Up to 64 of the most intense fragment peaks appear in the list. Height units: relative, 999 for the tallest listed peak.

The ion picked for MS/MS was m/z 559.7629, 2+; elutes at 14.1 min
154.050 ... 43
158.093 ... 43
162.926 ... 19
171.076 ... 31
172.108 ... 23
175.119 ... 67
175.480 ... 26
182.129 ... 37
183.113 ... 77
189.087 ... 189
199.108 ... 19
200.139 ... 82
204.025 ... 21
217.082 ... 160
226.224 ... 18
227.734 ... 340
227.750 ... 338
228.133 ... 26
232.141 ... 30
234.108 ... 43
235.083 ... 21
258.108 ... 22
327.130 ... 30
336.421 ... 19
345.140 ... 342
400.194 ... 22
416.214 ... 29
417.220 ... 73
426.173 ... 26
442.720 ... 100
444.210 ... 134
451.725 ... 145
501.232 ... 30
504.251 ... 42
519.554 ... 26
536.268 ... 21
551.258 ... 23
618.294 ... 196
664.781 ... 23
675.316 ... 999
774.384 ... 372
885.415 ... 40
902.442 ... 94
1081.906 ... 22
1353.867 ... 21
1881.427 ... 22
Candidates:
1. SEQVGGGSGGAGR (99%)
Calculated mass: 1117.5112 Da
Matched intensity: 72%
Observed mass: 1117.511 Da
Cleavage: one end was not made by the enzyme
Order not shown by the fragments: S1-E2, G9-A11
Peak identities:
  175.119 y1+
  232.141 y2+
  417.220 y5+
  504.251 y6+
  618.294 y8+
  675.316 y9+
  774.384 y10+
  902.442 y11+
  451.725 y11++
  217.082 b2+
  345.140 b3+
  444.210 b4+
  501.232 b5+
  158.093 y1-NH3+
  400.194 y5-NH3+
  885.415 y11-NH3+
  442.720 y11-H2O++
  327.130 b3-H2O+
  189.087 a2+
  416.214 a4+
  200.139 int(QV-CO)
  228.133 int(QV)
  258.108 int(EQ)

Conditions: Peptides were produced with trypsin as the protease. Which fragmentation method? HCD.